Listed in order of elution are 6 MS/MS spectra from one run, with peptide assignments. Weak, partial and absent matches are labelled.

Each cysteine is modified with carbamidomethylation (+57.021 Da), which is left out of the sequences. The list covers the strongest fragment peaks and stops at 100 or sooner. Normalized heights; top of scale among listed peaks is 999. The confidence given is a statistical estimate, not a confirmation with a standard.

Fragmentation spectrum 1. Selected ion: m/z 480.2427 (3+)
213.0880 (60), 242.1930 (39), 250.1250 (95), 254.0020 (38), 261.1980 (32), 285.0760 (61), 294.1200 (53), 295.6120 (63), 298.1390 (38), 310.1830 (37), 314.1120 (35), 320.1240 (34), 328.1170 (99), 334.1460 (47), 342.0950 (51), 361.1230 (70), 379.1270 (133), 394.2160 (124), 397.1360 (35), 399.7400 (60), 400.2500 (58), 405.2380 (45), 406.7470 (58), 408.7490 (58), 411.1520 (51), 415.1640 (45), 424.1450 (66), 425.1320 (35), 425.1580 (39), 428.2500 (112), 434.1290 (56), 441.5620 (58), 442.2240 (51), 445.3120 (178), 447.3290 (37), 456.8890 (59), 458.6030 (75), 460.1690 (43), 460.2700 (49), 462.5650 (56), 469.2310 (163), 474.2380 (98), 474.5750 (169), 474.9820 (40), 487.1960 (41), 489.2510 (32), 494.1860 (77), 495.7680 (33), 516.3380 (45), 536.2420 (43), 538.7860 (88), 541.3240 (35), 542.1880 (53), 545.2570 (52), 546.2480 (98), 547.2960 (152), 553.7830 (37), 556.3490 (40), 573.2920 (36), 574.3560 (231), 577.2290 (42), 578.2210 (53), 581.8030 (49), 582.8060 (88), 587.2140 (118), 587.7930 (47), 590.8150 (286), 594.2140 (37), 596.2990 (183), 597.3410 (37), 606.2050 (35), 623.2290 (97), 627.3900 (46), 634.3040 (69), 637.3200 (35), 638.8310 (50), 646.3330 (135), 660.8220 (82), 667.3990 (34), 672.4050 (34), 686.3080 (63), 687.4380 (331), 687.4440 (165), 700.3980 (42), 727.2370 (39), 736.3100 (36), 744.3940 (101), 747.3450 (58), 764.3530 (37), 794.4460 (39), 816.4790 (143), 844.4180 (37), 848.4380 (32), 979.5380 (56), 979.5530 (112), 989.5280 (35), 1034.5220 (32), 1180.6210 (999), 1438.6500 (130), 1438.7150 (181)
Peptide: no confident match

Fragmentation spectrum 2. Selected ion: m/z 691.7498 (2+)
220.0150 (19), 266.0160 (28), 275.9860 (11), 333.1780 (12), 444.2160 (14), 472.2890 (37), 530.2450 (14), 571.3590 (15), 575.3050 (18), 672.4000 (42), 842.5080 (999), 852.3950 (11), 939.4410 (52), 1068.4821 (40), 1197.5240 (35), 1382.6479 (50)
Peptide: not identified
Several fragments fit a peptide of similar m/z: ALEESNYELEGK (2+), giving y3 333.1780, b5 530.2450, y5 575.3050, y8 939.4410, y9 1068.4821, y10 1197.5240

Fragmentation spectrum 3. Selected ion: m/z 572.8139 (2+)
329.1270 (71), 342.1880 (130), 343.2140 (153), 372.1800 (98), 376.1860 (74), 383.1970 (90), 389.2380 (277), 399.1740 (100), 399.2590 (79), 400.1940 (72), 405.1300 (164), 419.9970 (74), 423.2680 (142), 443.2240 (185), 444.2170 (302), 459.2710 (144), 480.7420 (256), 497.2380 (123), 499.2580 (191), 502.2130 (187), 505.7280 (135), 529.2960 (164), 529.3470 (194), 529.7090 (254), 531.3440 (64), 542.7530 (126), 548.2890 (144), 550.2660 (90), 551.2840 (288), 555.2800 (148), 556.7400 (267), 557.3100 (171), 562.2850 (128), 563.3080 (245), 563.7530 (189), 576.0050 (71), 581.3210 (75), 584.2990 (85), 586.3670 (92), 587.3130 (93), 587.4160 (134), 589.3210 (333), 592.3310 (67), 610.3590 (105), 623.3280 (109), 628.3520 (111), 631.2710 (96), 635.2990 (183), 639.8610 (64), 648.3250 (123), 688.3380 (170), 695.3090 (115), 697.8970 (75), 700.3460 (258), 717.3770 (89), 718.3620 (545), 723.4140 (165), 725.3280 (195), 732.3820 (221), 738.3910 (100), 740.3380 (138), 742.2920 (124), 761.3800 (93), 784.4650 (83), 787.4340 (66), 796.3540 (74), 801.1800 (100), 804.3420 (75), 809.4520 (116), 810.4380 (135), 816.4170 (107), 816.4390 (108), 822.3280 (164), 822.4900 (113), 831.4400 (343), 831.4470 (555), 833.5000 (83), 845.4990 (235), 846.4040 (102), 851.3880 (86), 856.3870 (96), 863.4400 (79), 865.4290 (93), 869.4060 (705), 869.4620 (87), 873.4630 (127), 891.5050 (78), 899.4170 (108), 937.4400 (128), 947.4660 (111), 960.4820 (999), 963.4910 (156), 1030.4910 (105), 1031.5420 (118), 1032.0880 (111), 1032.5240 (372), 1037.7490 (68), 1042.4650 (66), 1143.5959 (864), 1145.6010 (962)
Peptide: none found

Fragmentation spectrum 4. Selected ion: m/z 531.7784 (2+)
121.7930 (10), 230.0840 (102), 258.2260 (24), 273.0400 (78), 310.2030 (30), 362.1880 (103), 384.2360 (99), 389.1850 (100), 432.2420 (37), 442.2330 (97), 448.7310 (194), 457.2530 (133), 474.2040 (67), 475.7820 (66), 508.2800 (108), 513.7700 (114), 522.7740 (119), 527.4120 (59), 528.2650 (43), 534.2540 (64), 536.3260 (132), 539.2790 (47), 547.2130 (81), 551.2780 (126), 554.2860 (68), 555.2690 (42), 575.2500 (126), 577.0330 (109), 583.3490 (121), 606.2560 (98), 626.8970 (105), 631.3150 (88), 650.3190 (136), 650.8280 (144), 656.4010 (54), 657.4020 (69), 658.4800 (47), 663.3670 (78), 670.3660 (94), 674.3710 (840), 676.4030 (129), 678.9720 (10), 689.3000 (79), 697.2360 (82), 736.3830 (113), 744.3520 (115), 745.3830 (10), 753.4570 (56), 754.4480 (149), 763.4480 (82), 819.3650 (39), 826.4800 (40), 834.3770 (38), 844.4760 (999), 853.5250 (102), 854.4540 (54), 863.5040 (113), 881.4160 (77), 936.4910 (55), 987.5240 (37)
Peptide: none found

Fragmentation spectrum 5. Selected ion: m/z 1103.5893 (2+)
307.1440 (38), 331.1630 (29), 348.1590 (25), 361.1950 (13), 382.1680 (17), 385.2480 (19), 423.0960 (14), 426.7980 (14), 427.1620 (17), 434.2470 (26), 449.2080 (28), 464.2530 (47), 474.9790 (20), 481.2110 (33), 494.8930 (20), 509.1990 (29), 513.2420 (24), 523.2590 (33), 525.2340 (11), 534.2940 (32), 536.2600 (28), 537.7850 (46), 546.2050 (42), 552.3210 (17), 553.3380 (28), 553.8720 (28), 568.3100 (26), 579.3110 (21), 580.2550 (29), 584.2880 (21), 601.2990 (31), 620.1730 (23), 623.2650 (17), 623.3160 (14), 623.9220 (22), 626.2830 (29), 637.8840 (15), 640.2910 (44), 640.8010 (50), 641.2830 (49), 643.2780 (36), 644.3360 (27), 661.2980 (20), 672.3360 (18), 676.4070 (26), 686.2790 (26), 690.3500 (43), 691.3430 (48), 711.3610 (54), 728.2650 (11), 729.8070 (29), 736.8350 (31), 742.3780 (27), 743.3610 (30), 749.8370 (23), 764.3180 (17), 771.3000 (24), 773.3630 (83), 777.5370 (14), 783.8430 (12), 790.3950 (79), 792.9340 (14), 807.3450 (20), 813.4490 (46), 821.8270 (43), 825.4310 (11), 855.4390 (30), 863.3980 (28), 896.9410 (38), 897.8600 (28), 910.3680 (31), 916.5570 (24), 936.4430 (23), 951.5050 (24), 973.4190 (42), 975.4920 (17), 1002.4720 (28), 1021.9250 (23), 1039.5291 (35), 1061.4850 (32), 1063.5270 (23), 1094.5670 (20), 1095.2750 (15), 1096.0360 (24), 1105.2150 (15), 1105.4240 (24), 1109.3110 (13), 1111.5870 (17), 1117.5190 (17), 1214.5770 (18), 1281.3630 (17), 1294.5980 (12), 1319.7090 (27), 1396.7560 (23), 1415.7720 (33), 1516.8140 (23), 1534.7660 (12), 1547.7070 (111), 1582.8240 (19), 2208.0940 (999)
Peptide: AFELTQTPSSVEAAVGGTVTIK
Certainty: 0.40
Ion assignments:
916.5570	y10
1415.7720	y15
1516.8140	y16
348.1590	b3
690.3500	b6
975.4920	b9
672.3360	b6-H2O
1094.5670	p-H2O²⁺

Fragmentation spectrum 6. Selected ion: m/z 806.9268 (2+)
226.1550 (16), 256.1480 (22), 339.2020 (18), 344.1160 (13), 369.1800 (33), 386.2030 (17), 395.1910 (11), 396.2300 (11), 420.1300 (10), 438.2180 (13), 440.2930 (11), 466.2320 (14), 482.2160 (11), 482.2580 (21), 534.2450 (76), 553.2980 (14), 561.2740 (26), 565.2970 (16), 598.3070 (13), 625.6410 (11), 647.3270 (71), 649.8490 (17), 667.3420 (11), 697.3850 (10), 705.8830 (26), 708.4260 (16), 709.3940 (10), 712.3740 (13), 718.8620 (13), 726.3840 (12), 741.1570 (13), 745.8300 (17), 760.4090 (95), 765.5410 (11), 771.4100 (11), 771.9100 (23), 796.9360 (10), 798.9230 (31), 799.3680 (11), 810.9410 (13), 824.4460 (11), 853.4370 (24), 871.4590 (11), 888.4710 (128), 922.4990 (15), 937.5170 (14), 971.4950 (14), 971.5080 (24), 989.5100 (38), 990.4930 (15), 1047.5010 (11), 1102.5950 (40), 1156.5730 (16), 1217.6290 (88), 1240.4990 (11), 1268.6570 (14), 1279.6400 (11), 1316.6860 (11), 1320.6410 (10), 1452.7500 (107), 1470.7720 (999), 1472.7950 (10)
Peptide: no confident match

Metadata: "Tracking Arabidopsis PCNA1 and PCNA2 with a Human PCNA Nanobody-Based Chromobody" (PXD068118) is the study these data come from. Species: Arabidopsis thaliana. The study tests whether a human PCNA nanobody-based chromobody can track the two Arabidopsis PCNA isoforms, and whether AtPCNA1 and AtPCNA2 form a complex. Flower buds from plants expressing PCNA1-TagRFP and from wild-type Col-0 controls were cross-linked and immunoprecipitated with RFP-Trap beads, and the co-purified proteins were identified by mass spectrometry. Sample details: material: flower buds; genotype: pPCNA1-PCNA1-TagRFP expressing; treatment: pull-down with RFP-Trap; extract: formaldehyde cross-linked RFP-Trap immunoprecipitate. The digest was prepared with trypsin. The instrument used was timsTOF Pro 2.